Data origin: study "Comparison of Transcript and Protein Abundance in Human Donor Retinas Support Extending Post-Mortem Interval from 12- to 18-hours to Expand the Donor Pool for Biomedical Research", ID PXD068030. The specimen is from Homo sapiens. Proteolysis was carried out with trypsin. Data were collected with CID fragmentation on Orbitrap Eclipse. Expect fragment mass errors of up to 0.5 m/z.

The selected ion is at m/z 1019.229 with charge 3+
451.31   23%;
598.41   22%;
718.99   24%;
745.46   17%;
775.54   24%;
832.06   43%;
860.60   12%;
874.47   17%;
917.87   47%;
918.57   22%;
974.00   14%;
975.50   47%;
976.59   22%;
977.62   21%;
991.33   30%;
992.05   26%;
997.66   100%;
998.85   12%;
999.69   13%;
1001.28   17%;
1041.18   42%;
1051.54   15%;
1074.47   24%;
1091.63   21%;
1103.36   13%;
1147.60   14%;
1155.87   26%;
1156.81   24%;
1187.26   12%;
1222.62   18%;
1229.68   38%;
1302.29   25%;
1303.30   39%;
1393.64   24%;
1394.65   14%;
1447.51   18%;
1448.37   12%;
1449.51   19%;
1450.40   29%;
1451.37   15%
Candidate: (+304.21)-K(+304.21)AENPQC(+57.02)LLGDFVTEFFK(+304.21) (very high)
PTMs: a TMTpro tag on the N-terminus, a TMTpro tag on K1, carbamidomethylation on C7 and a TMTpro tag on K18
Formula: C122[13C]21H222N26[15N]6O38S
Theoretical neutral mass: 3054.6670 Da
From protein: Rab3 GTPase-activating protein catalytic subunit (RAB3GAP1, Q15042)
Residues: 316-333
Organism: Homo sapiens
Measured neutral mass: 3054.665 Da
Order not fixed by the main ion series: K1-C7
Fragment ions: 451.31 y1 +K(+304.21) | 598.41 y2 +F | 745.46 y3 +F | 874.47 y4 +E | 975.50 y5 +T | 1074.47 y6 +V | 1393.64 y9 +GDF | 718.99 b7++ | 775.54 b8++ +L | 832.06 b9++ +L | 860.60 b10++ +G | 917.87 b11++ +D | 991.33 b12++ +F | 1041.18 b13++ +V | 1091.63 b14++ +T | 1229.68 b16++ +EF | 1303.30 b17++ +F | 1147.60 b15-NH3++ or b15-H2O++ | 976.59 y5 13C | 1394.65 y9 13C